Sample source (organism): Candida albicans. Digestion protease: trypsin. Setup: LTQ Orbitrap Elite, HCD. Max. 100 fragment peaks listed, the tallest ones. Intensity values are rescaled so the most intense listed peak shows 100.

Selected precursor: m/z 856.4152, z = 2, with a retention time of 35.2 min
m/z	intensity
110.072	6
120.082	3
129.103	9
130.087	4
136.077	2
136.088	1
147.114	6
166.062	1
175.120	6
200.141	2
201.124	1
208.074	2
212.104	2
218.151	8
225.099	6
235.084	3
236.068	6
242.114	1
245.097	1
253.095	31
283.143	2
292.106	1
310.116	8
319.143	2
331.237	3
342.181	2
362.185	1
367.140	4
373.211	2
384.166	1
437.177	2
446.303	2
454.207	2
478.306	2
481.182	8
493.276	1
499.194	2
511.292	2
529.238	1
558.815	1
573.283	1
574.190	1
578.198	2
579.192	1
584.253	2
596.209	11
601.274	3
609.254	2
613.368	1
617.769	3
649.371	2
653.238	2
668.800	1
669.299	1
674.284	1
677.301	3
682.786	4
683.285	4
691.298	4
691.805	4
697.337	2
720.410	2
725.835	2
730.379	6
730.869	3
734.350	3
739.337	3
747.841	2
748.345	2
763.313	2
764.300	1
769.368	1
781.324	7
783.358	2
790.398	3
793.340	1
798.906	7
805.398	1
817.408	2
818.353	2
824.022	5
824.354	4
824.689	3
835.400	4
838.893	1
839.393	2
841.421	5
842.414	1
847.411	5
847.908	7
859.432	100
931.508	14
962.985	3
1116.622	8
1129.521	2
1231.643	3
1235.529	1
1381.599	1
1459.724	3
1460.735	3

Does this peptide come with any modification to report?
Yes, deamidation on N6.

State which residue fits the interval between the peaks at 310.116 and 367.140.
The two peaks differ by 57.024; this matches glycine (G), residue mass 57.021.

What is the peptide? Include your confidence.
#1 DHGGNN(deam)GKPNAGNFIAK | 0.99

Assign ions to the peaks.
{"147.114": "y1", "218.151": "y2", "331.237": "y3", "478.306": "y4", "649.371": "y6", "720.410": "y7", "931.508": "y9", "1116.622": "y11", "558.815": "y11++", "1231.643": "y12", "1459.724": "y15", "730.379": "y15++", "798.906": "y16++", "253.095": "b2", "310.116": "b3", "367.140": "b4", "481.182": "b5", "596.209": "b6", "653.238": "b7", "781.324": "b8", "617.769": "b13++", "1381.599": "b14", "691.298": "b14++", "747.841": "b15++", "783.358": "b16++", "129.103": "y1-H2O", "130.087": "y1-NH3", "200.141": "y2-H2O", "201.124": "y2-NH3", "790.398": "y16-NH3++", "235.084": "b2-H2O", "292.106": "b3-H2O", "578.198": "b6-H2O", "579.192": "b6-NH3", "763.313": "b8-H2O", "764.300": "b8-NH3", "609.254": "b13-NH3++", "682.786": "b14-NH3++", "739.337": "b15-NH3++", "225.099": "a2", "847.411": "precursor-H2O++", "847.908": "precursor-NH3++", "212.104": "int(PN)", "283.143": "int(PNA)", "319.143": "int(GNF)", "454.207": "int(PNAGN)", "601.274": "int(PNAGNF)", "110.072": "H immonium", "120.082": "F immonium", "683.285": "b14-NH3++ M+1", "691.805": "b14++ M+1", "748.345": "b15++ M+1", "1460.735": "y15 M+1"}